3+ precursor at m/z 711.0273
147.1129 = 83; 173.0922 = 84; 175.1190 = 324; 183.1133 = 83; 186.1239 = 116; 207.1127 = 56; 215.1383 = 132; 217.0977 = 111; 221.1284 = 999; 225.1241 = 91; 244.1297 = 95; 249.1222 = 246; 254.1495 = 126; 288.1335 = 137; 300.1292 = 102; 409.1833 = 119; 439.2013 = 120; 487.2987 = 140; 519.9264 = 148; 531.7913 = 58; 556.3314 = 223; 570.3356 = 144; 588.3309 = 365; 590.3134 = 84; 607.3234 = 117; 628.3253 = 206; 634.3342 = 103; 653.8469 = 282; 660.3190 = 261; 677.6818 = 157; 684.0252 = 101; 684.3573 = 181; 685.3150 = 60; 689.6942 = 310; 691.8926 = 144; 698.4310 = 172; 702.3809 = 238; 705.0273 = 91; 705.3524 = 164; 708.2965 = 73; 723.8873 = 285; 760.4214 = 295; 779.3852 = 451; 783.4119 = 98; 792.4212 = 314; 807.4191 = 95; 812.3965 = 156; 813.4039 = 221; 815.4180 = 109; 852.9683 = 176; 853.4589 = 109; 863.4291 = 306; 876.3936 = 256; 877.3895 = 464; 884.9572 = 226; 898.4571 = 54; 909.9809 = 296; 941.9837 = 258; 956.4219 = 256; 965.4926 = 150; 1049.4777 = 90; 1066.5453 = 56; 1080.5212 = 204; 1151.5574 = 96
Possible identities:
1. TFNGQHGVDLGKDKM(+15.99)ALQR | 99%
Chemical formula: C90H147N29O29S; Monoisotopic mass: 2130.0640 Da; Explained intensity: 51%; Measured neutral mass: 2130.060 Da; Stretches of unproven order: T1-F2, G4-Q5, G7-D9, G11-K14, A16-Q18
What each peak is: 175.12 = y1 | 221.13 = a2 | 249.12 = b2 | 300.13 = int(NGQ) | 409.18 = int(HGVD) | 487.30 = y4 | 531.79 = y9 2+ | 556.33 = y10-CH4SO 2+ | 570.34 = y5-CH4SO | 588.33 = y10 2+ | 590.31 = y16 3+ | 628.33 = y17 3+ | 634.33 = y5 | 685.32 = b6 | 689.69 = precursor-CH4SO 3+ | 691.89 = y13-CH4SO 2+ | 698.43 = y6-CH4SO | 705.03 = precursor-H2O 3+ | 705.35 = precursor-NH3 3+ | 723.89 = y13 2+ | 760.42 = y14-CH4SO 2+ | 783.41 = y14-H2O 2+ | 792.42 = y14 2+ | 884.96 = y16 2+ | 909.98 = y17-CH4SO 2+ | 941.98 = y17 2+ | 956.42 = b9

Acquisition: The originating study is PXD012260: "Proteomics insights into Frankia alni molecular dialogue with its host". Species: Frankia alni ACN14a. Recorded for this sample: strain: ACN14a. Peptides were generated by digestion with trypsin. The measurements were made on Q Exactive.